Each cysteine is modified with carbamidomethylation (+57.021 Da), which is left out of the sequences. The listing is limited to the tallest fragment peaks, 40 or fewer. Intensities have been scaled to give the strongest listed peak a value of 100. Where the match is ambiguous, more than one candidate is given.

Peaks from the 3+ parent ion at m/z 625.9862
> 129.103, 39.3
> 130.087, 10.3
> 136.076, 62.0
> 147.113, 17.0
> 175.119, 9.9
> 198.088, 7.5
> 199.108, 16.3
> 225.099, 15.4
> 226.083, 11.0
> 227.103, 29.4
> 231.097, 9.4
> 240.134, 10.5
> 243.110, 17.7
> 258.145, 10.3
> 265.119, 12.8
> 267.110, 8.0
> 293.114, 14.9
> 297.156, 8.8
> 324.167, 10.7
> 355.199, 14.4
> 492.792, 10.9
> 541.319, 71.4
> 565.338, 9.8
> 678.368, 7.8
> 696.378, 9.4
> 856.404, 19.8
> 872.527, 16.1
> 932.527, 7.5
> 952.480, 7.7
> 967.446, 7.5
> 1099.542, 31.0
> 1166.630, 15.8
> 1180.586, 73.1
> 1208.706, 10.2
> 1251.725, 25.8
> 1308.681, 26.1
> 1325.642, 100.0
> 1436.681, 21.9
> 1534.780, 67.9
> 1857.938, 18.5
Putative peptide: QNVPEKPVQCMGLTFK
Confidence: 0.99
Alternatives: none in contention
Modified residues: only the fixed ones
Monoisotopic mass: 1874.9383 Da
Explained intensity: 40%
Bonds covered: 8 of 15
Protein: Dihydroorotate dehydrogenase (quinone) (pyrD, A0A2T4Y0A1)
Species: Enterobacter cloacae
Fragment assignments:
> 129.103, 39.3 "y1-H2O"
> 130.087, 10.3 "y1-NH3"
> 136.076, 62.0 "none"
> 147.113, 17.0 "y1"
> 175.119, 9.9 "none"
> 198.088, 7.5 "none"
> 199.108, 16.3 "none"
> 225.099, 15.4 "b2-H2O"
> 226.083, 11.0 "b2-NH3"
> 227.103, 29.4 "none"
> 231.097, 9.4 "none"
> 240.134, 10.5 "none"
> 243.110, 17.7 "b2"
> 258.145, 10.3 "none"
> 265.119, 12.8 "none"
> 267.110, 8.0 "none"
> 293.114, 14.9 "none"
> 297.156, 8.8 "none"
> 324.167, 10.7 "b3-H2O"
> 355.199, 14.4 "PEK internal"
> 492.792, 10.9 "none"
> 541.319, 71.4 "none"
> 565.338, 9.8 "y5"
> 678.368, 7.8 "b6-H2O"
> 696.378, 9.4 "b6"
> 856.404, 19.8 "y7"
> 872.527, 16.1 "none"
> 932.527, 7.5 "none"
> 952.480, 7.7 "none"
> 967.446, 7.5 "y8-NH3"
> 1099.542, 31.0 "none"
> 1166.630, 15.8 "none"
> 1180.586, 73.1 "b10"
> 1208.706, 10.2 "none"
> 1251.725, 25.8 "none"
> 1308.681, 26.1 "y11"
> 1325.642, 100.0 "none"
> 1436.681, 21.9 "none"
> 1534.780, 67.9 "y13"
> 1857.938, 18.5 "none"

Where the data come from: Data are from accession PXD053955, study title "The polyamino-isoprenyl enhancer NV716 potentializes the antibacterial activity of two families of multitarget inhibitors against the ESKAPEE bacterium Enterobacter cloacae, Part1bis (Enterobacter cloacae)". Organism(s): Enterobacter cloacae. Enzymatic digestion was performed using trypsin. The mass spectrometer was Q Exactive Plus. These are deconvoluted peaks, so an ion of higher charge, the precursor included, can appear at its 1+ m/z.